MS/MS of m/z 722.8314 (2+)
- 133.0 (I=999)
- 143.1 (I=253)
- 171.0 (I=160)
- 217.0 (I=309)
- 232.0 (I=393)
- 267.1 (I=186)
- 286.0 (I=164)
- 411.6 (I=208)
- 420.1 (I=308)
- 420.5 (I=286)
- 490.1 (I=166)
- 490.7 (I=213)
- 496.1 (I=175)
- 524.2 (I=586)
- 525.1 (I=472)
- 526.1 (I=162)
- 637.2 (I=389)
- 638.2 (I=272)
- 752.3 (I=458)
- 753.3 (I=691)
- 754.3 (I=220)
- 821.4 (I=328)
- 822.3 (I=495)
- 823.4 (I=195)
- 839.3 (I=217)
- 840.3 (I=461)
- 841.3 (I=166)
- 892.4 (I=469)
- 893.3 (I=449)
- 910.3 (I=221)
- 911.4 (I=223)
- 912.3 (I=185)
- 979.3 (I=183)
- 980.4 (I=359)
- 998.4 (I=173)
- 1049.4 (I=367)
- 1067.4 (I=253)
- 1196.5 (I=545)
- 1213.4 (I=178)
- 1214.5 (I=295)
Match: ISH[Carbamidomethyl]ELDSASSEVN
Estimated confidence: outside chance, 35%
Lower-ranked matches: [Carbamidomethyl]-ISHELDSASSEVN, outside chance, 35%; ISHE[Carbamidomethyl]LDSASSEVN, outside chance, 10%
Same sequence; the site is what is uncertain.
Observed mass: 1443.648 Da
Annotated peaks (top candidate): y1 = 133.0, b4 = 524.2, b8-H2O = 892.4, b6 = 752.3, y2 = 232.0, b5 = 637.2, b7-H2O = 821.4, b7^2 = 420.1, b8 = 910.3, b7 = 839.3, b9-H2O = 979.3, b11 = 1213.4, a4 = 496.1

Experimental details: Proteins were proteolysed with trypsin. Fragmentation = HCD. Low-resolution MS/MS; allow 0.5 m/z on fragment masses.